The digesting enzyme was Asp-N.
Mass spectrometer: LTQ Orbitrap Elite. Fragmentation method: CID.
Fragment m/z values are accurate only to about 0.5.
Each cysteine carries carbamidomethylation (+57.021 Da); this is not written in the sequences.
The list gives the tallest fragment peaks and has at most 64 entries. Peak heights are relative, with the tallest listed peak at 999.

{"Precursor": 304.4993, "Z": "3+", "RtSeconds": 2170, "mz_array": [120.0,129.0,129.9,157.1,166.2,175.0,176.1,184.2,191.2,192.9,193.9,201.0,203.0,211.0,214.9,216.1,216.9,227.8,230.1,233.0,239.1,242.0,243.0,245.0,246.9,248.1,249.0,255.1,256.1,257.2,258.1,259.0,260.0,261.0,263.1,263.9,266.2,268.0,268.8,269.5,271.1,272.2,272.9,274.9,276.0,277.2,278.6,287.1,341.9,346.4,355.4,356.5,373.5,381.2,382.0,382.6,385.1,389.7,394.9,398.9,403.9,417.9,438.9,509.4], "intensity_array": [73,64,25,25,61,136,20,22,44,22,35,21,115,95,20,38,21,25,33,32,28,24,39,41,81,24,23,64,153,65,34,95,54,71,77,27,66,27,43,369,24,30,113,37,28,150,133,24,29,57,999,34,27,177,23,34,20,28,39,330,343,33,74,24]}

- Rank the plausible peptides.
  DSVTKSKF - 0.95

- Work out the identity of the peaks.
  [(355.4, "y6++"), (398.9, "y7++"), (381.2, "y3+"), (277.2, "y2-NH3+"), (175.0, "a2+"), (203.0, "b2+"), (120.0, "Imm-F"), (509.4, "y4+"), (382.0, "y3+ isotope")]

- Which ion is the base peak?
  m/z 355.4 is assigned as y6++, that is, the last 6 residues (VTKSKF), charge 2+.